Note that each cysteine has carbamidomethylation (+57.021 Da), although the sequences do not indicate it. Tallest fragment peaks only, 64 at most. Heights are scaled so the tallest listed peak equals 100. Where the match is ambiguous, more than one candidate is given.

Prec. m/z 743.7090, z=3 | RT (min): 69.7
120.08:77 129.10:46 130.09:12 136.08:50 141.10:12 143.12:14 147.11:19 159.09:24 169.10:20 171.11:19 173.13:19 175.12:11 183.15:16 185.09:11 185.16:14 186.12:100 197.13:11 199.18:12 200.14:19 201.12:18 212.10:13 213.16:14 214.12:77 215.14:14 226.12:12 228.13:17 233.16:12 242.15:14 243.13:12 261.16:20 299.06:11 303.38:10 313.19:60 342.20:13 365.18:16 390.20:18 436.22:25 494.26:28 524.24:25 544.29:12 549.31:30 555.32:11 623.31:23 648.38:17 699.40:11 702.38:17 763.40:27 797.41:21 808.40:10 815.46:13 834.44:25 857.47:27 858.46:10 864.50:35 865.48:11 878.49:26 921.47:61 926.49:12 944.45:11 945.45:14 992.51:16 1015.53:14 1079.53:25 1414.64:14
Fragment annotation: a2 186.12, immonium F 120.08, b2 214.12, y9 921.47, b3 313.19, y1-H2O 129.10, y5 549.31, y7 763.40, y9-CH4SO 857.47, y11 1079.53, y8 834.44, y4 436.22, FI internal 261.16, y1 147.11, y2-H2O 200.14, y2-NH3 201.12, LEF internal 390.20, b6 702.38, y6 648.38, y3 365.18, y10 992.51, y14 1414.64, VL internal 213.16, LE-CO internal 215.14, VL-CO internal 185.16, b7 815.46, VLE internal 342.20, LE internal 243.13, FI-CO internal 233.16, y1-NH3 130.09, b5 555.32, y7-CH4SO 699.40
Best match: NVVLEFISTM(ox)SASADVLAM(ox)AK
Reliability: 0.99
Modifications: oxidation on M10 and oxidation on M19 | Chemical formula: C96H161N23O33S2 | Calculated monoisotopic mass: 2228.1069 Da | Precursor mass error: -0.8 ppm | Backbone bonds with an ion: 15 of 20 | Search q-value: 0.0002 | Order taken from the database: N1-V2, L4-E5, S8-M10, M19-A20

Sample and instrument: The digestion used trypsin. How were the ions fragmented? By HCD.